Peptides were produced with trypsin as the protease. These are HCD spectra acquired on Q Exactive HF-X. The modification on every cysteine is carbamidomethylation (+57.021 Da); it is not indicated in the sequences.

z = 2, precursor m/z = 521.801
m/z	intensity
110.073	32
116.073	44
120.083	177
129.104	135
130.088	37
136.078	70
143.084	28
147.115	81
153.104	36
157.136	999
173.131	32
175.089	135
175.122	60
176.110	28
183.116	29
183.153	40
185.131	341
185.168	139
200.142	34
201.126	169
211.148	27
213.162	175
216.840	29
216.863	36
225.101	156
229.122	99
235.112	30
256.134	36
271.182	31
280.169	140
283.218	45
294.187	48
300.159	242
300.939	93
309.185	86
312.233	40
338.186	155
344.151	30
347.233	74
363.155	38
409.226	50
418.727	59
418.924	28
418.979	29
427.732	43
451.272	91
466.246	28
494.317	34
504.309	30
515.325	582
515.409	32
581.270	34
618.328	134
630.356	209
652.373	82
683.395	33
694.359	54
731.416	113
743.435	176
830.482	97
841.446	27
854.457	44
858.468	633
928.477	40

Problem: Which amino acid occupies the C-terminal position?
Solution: K (lysine).

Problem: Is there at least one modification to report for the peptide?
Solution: Modifications to report: none.

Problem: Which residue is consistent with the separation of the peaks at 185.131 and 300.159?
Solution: The gap comes to 115.028. The residue that fits is aspartate (D), residue mass 115.027.

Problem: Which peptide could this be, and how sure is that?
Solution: ALDIDPASIK [very strong, 99%]

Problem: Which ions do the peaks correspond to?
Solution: 147.115 -> y1, 347.233 -> y3, 515.325 -> y5, 630.356 -> y6, 743.435 -> y7, 858.468 -> y8, 185.131 -> b2, 300.159 -> b3, 129.104 -> y1-H2O, 130.088 -> y1-NH3, 841.446 -> y8-NH3, 157.136 -> a2, 173.131 -> int(SI-CO), 183.116 -> int(SI-H2O), 201.126 -> int(SI), 229.122 -> int(LD), 256.134 -> int(PAS), 344.151 -> int(DID)

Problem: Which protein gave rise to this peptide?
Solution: ABC transporter substrate-binding protein (RAK27_06780, A0AAW9JSW3, Carnobacterium maltaromaticum), residues 319 to 328.

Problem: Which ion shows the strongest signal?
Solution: m/z 157.136 is identified as a2, representing the first 2 residues (AL), charge 1+, minus CO.

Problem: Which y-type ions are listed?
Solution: y1, y3, y5, y6, y7 and y8.

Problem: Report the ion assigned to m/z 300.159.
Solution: The annotation at m/z 300.159 is b3, which stands for the first 3 residues (ALD), charge 1+.